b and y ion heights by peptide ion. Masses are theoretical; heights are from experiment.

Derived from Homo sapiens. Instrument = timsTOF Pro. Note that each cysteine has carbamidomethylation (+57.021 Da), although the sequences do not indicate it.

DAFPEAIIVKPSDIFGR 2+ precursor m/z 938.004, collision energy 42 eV
492.293,100 (y4)
334.140,86 (b3)
1383.715,82 (b13)
379.209,81 (y3)
631.272,81 (b6)
919.500,78 (y8)
791.405,68 (y7)
694.352,65 (y6)
1018.568,65 (y9)
1131.652,64 (y10)
1084.604,61 (b10)
1244.736,58 (y11)
1541.869,52 (y14)
560.235,39 (b5)
956.509,34 (b9)
857.440,32 (b8)
744.356,30 (b7)

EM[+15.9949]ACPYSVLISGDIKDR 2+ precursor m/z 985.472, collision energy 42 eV
277.085,100 (b2)
508.153,81 (b4)
348.122,75 (b3)
418.241,70 (y3)
1016.573,67 (y9)
703.373,58 (y6)
531.325,57 (y4)
954.370,49 (b8)
903.489,46 (y8)
605.206,33 (b5)
1365.737,32 (y12)
790.405,29 (y7)
768.269,15 (b6)

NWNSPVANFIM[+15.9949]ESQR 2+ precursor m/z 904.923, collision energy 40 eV
502.204,100 (b4)
301.130,77 (b2)
599.257,47 (b5)
390.210,46 (y3)
519.252,43 (y4)
415.172,36 (b3)
303.178,35 (y2)
666.288,30 (y5)
926.440,28 (y7)
1030.474,24 (b9)
1111.520,24 (y9)
1307.641,24 (y11)
698.326,21 (b6)
779.372,21 (y6)
1040.483,19 (y8)
1210.589,18 (y10)
1394.673,11 (y12)
769.363,9 (b7)
1143.558,9 (b10)
1290.594,5 (b11)

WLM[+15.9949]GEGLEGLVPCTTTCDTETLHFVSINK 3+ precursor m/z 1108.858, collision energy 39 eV
933.949,100 (y16 2+)
447.206,81 (b3)
644.848,70 (y11 2+)
1062.490,70 (y18 2+)
461.272,68 (y4)
529.803,63 (y9 2+)
261.156,61 (y2)
633.270,60 (b5)
1112.025,58 (y19 2+)
1197.077,56 (y21 2+)
707.409,52 (y6)
803.376,49 (b7)
832.901,48 (y14 2+)
1261.599,42 (y22 2+)
1201.592,36 (b11)
504.228,35 (b4)
300.171,34 (b2)
932.418,34 (b8)
1346.651,34 (y24 2+)
1102.524,31 (b10)
560.340,29 (y5)
1432.651,28 (b25 2+)
1058.599,27 (y9)
1168.567,27 (y20 2+)
690.292,22 (b6)
374.240,20 (y3)
1288.690,17 (y11)
989.440,16 (b9)
957.552,15 (y8)